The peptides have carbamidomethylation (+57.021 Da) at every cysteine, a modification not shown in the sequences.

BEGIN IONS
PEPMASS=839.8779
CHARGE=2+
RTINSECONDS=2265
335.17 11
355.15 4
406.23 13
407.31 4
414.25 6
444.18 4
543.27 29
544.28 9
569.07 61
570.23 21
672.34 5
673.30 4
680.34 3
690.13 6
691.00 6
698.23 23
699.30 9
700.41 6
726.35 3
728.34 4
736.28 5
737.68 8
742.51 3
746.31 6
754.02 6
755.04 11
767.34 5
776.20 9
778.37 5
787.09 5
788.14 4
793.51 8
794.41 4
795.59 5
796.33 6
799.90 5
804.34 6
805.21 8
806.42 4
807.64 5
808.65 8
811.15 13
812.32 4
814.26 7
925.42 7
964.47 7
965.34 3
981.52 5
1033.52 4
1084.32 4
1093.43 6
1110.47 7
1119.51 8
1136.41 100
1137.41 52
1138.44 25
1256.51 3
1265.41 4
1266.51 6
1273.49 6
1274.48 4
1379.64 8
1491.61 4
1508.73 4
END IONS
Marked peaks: y_2 (335.17); y_3 (406.23); y_5 (698.23); y_6 (811.15); y_7 (925.42); y_9 (1136.41); y_10 (1265.41); y_11 (1379.64); y_12 (1508.73); y_12 2+ (755.04); y_13 2+ (804.34); b_4 (414.25); b_5 (543.27); b_9 (981.52); b_10 (1110.47); b_11 (1273.49); y_5-H2O (680.34); y_6-H2O (793.51); y_9-NH3 (1119.51); y_12-NH3 (1491.61); b_7-H2O (736.28); b_9-NH3 (964.47); b_10-NH3 (1093.43); b_11-NH3 (1256.51); a_7 (726.35); y_4 or y_9 2+ (569.07); y_3 isotope (407.31); b_5 isotope (544.28); y_5 isotope (699.30); y_6 isotope (812.32); b_9-NH3 isotope (965.34); y_9 isotope (1137.41); b_11 isotope (1274.48)
Shortlist:
1. AVENEPNNLEYACR (0.99)
Modifications: only the fixed ones
Precursor error: -0.3 ppm
Intensity explained: 69%
Bond coverage: 11 of 13
Protein match: Uncharacterized protein (TCDM_02894, V5DLL6)
Organism: Trypanosoma cruzi
Neutral mass: 1677.741 Da
Order taken from the database: P6-N7, C13-R14

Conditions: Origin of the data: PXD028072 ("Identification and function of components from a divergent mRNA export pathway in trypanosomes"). Sample origin: Trypanosoma cruzi Dm28c. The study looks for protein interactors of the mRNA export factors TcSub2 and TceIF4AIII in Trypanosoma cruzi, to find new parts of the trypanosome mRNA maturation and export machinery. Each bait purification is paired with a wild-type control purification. Affinity-purified proteins were run into 4–12% NuPAGE gel, silver-stained, excised and digested in-gel with trypsin; peptides were analysed by nano LC-MS/MS on C18 with an Orbitrap (data-dependent CID). Proteins were subjected to digestion with trypsin. Tandem mass spectra were obtained on LTQ Orbitrap XL ETD. Expect fragment mass errors of up to 0.5 m/z.